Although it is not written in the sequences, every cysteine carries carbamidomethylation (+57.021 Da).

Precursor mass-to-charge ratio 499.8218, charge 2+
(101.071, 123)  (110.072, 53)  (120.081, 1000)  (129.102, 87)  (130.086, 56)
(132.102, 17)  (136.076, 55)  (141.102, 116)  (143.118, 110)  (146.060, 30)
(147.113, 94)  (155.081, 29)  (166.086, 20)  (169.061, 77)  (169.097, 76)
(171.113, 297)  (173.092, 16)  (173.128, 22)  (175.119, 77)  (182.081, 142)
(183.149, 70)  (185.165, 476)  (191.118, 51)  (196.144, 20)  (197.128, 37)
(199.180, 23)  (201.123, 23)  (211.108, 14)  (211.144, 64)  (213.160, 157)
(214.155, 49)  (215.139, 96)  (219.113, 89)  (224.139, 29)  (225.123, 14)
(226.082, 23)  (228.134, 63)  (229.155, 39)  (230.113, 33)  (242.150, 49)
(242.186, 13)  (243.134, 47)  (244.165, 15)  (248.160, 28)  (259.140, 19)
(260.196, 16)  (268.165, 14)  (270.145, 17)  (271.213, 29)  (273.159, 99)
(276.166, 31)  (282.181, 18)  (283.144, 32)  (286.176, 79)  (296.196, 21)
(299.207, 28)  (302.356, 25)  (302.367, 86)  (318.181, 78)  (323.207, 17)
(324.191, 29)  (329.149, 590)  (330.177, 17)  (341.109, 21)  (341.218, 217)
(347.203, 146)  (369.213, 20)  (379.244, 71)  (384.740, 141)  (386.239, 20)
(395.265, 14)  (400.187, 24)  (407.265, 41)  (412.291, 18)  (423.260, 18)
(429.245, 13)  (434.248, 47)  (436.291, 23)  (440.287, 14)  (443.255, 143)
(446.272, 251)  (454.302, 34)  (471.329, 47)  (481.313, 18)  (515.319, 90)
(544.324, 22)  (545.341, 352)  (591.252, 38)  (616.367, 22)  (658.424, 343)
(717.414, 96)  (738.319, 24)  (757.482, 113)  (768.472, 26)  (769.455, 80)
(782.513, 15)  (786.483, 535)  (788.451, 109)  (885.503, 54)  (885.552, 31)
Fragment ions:
786.48,y7
185.17,a2
545.34,y5
658.42,y6
446.27,y4
341.22,b3
213.16,b2
347.20,y3
384.74,y7-H2O 2+
101.07,Imm-Q
769.46,y7-NH3
175.12,y1
454.30,b4
885.55,y8
276.17,y2
324.19,b3-NH3
768.47,y7-H2O
436.29,b4-H2O
259.14,y2-NH3
323.21,b3-H2O
330.18,y3-NH3
440.29,int(VQLV)
429.25,y4-NH3
Call: LVQLVVATR, very strong
Mass error: +0.6 ppm
Explained intensity: 37%
Specificity: one end was not made by the enzyme
Stretches of unproven order: none

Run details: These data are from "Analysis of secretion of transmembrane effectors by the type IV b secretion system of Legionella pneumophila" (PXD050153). Material from Legionella pneumophila was analysed. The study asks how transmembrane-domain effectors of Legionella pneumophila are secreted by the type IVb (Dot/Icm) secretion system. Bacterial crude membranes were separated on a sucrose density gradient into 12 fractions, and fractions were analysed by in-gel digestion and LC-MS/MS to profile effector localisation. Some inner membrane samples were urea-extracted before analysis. Proteins were proteolysed with trypsin. MS instrument: Q Exactive | fragmentation: HCD.